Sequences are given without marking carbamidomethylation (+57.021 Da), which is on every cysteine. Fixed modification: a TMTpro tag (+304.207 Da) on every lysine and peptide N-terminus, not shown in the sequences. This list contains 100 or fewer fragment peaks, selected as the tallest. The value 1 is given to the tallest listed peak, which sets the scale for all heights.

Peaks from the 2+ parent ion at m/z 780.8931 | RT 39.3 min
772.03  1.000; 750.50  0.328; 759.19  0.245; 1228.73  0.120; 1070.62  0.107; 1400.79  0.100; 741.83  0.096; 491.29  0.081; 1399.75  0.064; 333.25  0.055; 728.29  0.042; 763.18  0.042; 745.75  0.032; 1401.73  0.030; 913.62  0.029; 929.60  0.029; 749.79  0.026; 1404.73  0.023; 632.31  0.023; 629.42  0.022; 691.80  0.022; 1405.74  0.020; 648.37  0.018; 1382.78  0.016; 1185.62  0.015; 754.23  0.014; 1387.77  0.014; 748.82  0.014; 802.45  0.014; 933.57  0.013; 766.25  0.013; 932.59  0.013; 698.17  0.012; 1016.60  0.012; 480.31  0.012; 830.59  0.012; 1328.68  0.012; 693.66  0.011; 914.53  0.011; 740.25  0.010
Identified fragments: y3 at 333.25, b2 at 491.29, y6 at 632.31, b4 at 759.19, prec-H2O++ at 772.03, b6 at 929.60, b7 at 1016.60, y10 at 1070.62, b9 at 1228.73
Putative peptide: ADHMAVSPDGTR
Assignment confidence: 0.99
Modified residues: only the fixed ones | Formula: C58[13C]7H106N18[15N]2O22S | Cleavages seen: 5 of 11 | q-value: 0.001 | Source protein: Serine/threonine protein kinase (DEJ46_36090, A0A5P2B065) | Measured neutral mass: 1559.772 Da

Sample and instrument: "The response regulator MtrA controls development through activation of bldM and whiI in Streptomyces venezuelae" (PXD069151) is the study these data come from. Sample origin: Streptomyces venezuelae. The sample: strain: NRRL B-65442; material: mycelium from agar colonies; time: 5 days; mixed channels: wild type and mtrA deletion, each on MYM agar and R2YE agar; genome: NZ_CP018074.1. Cleavage enzyme: trypsin. MS/MS on Orbitrap Eclipse, fragmentation by CID. Low-resolution MS/MS; allow 0.5 m/z on fragment masses.